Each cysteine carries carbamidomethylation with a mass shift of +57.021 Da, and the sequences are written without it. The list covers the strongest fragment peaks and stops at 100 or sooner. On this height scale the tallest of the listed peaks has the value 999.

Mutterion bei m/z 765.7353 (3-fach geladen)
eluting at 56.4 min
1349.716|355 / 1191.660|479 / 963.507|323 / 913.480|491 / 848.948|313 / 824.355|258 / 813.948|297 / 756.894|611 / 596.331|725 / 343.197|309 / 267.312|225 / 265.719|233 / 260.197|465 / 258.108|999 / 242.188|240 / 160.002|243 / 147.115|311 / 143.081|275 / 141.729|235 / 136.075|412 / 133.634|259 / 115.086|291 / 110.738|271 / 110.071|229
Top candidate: AADLVEALYGTPHNNQDIILK, probability 0.90
PTMs: none | Molecular formula: C102H163N27O33 | Monoisotopic mass: 2294.1907 Da | Bond coverage: 9 of 20 | Neutral mass: 2294.184 Da | Stretches of unproven order: L4-V5, A7-L8, G10-T11, P12-I19
Assigned peaks:
110.07  immonium H
115.09  a(2)+
136.08  immonium Y
143.08  b(2)+
147.12  y(1)+
242.19  y(2)-H2O+
258.11  b(3)+
260.20  y(2)+
596.33  y(10)++
756.89  y(13)++
848.95  y(15)++
913.48  y(16)++
1191.66  y(10)+
1349.72  y(12)+

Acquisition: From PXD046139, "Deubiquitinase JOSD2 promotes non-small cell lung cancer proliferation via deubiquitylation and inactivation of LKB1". Source species: Homo sapiens. The enzyme used for digestion was trypsin. The instrument was Q Exactive Plus, and the fragmentation method was HCD.